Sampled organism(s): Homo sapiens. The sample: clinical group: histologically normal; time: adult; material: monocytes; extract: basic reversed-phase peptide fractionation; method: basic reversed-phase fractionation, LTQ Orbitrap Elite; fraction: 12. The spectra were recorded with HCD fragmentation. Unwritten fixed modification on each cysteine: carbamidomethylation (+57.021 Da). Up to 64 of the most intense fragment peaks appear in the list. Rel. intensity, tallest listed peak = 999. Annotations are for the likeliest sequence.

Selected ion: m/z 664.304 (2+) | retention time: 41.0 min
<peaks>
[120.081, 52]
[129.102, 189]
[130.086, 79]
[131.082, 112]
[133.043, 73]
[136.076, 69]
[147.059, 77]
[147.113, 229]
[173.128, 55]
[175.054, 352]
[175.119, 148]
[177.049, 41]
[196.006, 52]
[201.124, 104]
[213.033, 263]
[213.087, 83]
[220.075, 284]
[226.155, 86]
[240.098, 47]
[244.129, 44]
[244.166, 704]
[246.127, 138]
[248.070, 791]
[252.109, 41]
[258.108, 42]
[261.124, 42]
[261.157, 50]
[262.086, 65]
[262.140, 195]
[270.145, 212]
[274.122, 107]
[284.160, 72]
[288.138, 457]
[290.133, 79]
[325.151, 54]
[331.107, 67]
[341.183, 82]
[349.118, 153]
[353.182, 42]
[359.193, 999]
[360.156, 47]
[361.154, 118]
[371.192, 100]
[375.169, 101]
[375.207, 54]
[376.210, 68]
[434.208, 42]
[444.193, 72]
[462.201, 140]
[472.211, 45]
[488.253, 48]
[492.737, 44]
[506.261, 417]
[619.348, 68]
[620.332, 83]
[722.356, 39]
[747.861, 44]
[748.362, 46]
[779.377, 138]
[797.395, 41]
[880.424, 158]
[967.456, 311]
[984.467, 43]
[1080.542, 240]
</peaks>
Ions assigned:
y1+	147.113
y2+	262.140
y3+	359.193
y4+	506.261
y5+	619.348
y6+	779.377
y7+	880.424
y8+	967.456
y9+	1080.542
b2+	248.070
b3+	361.154
y1-H2O+	129.102
y1-NH3+	130.086
y2-H2O+	244.129
y3-H2O+	341.183
y4-H2O+	488.253
a2+	220.075
int. LS-CO	173.128
int. LS	201.124
int. PD	213.087
int. CL-CO	246.127
int. TC	262.086
int. CL	274.122
int. STC-H2O	331.107
int. STC	349.118
int. FPD	360.156
int. TCI	375.169
int. CLST	462.201
immonium F	120.081
immonium C(cam)	133.043
Suggested sequence: SCLSTCIFPDK
Match probability: 0.99
Modifications: only the fixed ones
Molecular formula: C56H90N14O19S2
Monoisotopic mass: 1326.5948 Da
Intensity explained: 60%
Source protein: GDP-L-fucose synthase (GFUS, Q13630)
Protein positions: 111-121
Taxon: Homo sapiens
Residues the ladder does not order: S1-C2